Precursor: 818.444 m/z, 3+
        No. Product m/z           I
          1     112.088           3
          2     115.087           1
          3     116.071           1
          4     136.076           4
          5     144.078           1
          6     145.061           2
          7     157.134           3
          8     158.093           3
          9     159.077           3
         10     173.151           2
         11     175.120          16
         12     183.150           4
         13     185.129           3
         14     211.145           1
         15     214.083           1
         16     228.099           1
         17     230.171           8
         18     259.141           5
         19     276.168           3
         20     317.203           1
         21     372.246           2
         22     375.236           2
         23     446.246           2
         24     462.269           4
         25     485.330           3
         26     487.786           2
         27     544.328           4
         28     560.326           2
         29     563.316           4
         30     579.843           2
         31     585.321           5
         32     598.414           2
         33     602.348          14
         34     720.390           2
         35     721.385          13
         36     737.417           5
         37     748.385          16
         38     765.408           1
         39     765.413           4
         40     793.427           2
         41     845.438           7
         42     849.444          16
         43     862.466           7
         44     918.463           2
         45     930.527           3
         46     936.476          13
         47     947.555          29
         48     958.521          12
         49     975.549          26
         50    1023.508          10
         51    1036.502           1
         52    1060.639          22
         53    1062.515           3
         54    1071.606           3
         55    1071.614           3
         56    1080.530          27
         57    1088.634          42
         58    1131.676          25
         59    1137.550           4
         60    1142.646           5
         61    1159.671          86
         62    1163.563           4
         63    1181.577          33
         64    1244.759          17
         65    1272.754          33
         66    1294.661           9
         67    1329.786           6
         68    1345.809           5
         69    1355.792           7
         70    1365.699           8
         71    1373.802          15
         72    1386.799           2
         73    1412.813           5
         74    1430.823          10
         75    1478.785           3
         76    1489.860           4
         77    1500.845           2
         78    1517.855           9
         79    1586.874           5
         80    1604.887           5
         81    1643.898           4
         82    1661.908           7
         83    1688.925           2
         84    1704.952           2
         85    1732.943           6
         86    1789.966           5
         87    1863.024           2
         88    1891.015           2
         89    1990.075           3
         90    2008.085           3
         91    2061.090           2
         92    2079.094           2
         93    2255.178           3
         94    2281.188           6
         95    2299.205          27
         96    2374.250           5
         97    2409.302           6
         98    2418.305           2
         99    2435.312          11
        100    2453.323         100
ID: [+229.1629]-SERYPIIAITGSSGAGTTSVTR [0.99]
Mods: a TMT 6/10/11-plex tag on the N-terminus; Formula: C102[13C]4H178N29[15N]O36; Theoretical neutral mass: 2452.3125 Da; Share of listed intensity explained: 87%; Cleavages seen: 21 of 21; From protein: Phosphoribulokinase, plasmid (cfxP, P19924); Organism: Cupriavidus necator; Neutral mass: 2452.310 Da; Order not fixed by the main ion series: none
What each peak is:
  175.120 y1
  276.168 y2
  375.236 y3
  462.269 y4
  563.316 y5
  721.385 y7
  849.444 y9
  936.476 y10
  1023.508 y11
  1080.530 y12
  1181.577 y13
  1294.661 y14
  1365.699 y15
  1478.785 y16
  1688.925 y18
  2008.085 y20
  317.203 b1
  446.246 b2
  602.348 b3
  765.408 b4
  862.466 b5
  975.549 b6
  1088.634 b7
  1159.671 b8
  1272.754 b9
  1373.802 b10
  1430.823 b11
  1517.855 b12
  1604.887 b13
  1661.908 b14
  1732.943 b15
  1789.966 b16
  1891.015 b17
  2079.094 b19
  158.093 y1-NH3
  259.141 y2-NH3
  918.463 y10-H2O
  1062.515 y12-H2O
  1163.563 y13-H2O
  1990.075 y20-H2O
  585.321 b3-NH3
  748.385 b4-NH3
  845.438 b5-NH3
  958.521 b6-NH3
  1071.606 b7-NH3
  1142.646 b8-NH3
  1355.792 b10-H2O
  1412.813 b11-H2O
  1586.874 b13-H2O
  1643.898 b14-H2O
  2061.090 b19-H2O
  737.417 a4
  947.555 a6
  1060.639 a7
  1131.676 a8
  1244.759 a9
  1345.809 a10
  1489.860 a12
  1704.952 a15
  1863.024 a17
  2453.323 precursor
  145.061 internal-GS
  157.134 internal-IA-CO
  159.077 internal-TG
  183.150 internal-PI-CO
  185.129 internal-IA
  211.145 internal-PI
  112.088 imm R-NH3
  136.076 imm Y
  230.171 whole tag

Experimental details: The biological source of the sample is Cupriavidus necator H16. The proteins underwent trypsin digestion. Measured on Q Exactive. These are deconvoluted peaks, so an ion of higher charge, the precursor included, can appear at its 1+ m/z.